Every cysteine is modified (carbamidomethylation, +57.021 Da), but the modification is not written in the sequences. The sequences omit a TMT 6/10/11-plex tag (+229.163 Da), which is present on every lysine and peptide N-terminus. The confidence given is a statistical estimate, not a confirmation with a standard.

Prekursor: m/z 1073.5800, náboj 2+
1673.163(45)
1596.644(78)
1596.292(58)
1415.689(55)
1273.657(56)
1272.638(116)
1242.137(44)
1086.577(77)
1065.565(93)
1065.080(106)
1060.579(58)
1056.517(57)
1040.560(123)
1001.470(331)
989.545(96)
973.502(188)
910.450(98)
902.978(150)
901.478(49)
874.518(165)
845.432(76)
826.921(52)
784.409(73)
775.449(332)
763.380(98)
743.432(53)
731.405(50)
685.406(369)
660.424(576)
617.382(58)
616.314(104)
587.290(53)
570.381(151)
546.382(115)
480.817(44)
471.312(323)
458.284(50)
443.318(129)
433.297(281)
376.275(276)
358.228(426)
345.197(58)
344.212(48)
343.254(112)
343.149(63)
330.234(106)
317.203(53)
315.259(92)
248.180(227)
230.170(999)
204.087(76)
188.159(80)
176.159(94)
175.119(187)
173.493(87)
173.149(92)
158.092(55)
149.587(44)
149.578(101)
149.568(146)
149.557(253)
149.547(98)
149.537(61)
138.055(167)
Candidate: QIVDCQLADVN(deam)NIGK, probability 0.98
Modified residues: deamidation on N11; Elemental formula: C86[13C]8H158N22[15N]2O30S; Theoretical neutral mass: 2145.1505 Da; Share of listed intensity explained: 54%; Bonds covered: 14 of 14; Observed mass: 2145.145 Da
Fragment matches: 230.170 tag ion | 330.234 a1 | 358.228 b1 | 376.275 y1 | 433.297 y2 | 443.318 a2 | 471.312 b2 | 546.382 y3 | 570.381 b3 | 660.424 y4 | 685.406 b4 | 775.449 y5 | 845.432 b5 | 874.518 y6 | 973.502 b6 | 989.545 y7 | 1060.579 y8 | 1086.577 b7 | 1272.638 b9

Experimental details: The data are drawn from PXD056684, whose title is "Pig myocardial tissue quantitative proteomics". Organism: Sus scrofa domesticus. Conditions of this sample: strain: Large White; material: myocardial tissue. Proteolytic enzyme: trypsin. The peptide ions were fragmented by HCD; the mass spectrometer was Orbitrap Fusion.